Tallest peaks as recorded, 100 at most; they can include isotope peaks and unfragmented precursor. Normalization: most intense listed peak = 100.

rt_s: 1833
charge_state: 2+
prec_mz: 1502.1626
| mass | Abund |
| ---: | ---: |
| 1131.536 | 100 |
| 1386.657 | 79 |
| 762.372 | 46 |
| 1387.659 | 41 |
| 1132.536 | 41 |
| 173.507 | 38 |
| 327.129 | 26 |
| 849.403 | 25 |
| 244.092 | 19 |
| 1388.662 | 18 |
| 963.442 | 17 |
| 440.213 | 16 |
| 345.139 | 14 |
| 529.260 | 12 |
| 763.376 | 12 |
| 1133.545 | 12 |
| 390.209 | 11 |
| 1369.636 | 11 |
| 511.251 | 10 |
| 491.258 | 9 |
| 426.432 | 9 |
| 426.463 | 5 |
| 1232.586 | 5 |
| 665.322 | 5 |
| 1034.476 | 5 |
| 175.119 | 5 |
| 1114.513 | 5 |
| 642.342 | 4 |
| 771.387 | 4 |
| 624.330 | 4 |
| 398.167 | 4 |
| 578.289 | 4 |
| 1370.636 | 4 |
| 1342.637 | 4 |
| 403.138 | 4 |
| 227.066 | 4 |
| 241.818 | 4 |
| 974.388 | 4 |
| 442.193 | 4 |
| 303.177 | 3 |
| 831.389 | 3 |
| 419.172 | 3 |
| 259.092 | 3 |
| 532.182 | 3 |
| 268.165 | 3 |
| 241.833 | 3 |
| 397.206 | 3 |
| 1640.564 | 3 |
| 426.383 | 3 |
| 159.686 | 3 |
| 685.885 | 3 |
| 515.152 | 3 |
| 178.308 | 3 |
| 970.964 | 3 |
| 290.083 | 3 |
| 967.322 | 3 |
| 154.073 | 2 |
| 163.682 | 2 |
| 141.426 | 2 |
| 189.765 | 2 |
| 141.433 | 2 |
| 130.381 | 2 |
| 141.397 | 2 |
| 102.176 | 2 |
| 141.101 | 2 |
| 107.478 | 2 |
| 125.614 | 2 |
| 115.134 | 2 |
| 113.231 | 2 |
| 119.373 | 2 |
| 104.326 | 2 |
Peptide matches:
  DQTIALEEC[Carbamidomethyl]NQEGEPGTPANSPSSTSQR | almost certain, 99%
Calculated mass: 3002.3160 Da
Precursor mass error: -1.8 ppm
Cleavages seen: 18 of 27
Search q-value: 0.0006
Protein: Immunoglobulin superfamily member 1 (IGSF1, Q8N6C5)
Location: 1300-1327
Explained peaks: 1131.54 = y11, 1386.66 = y14, 762.37 = y7, 1387.66 = y14 13C, 1132.54 = y11 13C, 327.13 = b3-H2O, 849.40 = y8, 244.09 = b2, 1388.66 = y14 13C2, 963.44 = y9, 440.21 = b4-H2O, 345.14 = b3, 529.26 = b5, 763.38 = y7 13C, 1133.55 = y11 13C2, 390.21 = y3, 1369.64 = y14-NH3, 511.25 = b5-H2O, 491.26 = y4, 1232.59 = y12, 665.32 = y6, 1034.48 = y10, 175.12 = y1, 1114.51 = y11-NH3, 642.34 = b6, 771.39 = b7, 624.33 = b6-H2O, 578.29 = y5, 1370.64 = y14-NH3 13C, 403.14 = internal C[Carbamidomethyl]NQ, 227.07 = b2-NH3, 303.18 = y2, 831.39 = y8-H2O, 259.09 = internal EE, 532.18 = internal EC[Carbamidomethyl]NQ

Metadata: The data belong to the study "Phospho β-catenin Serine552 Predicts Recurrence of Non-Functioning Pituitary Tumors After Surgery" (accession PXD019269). The specimen is from Homo sapiens. Sample details: material: pituitary tumour tissue; clinical group: non-functioning pituitary tumour; extract: TiO2 phosphopeptide enrichment; tmt channels: non-invasive/non-recurrent (126), invasive (127, 129), recurrent (130); fraction: bRPLC fraction 2. Proteolysis: trypsin. Spectra were recorded on LTQ Orbitrap using HCD fragmentation.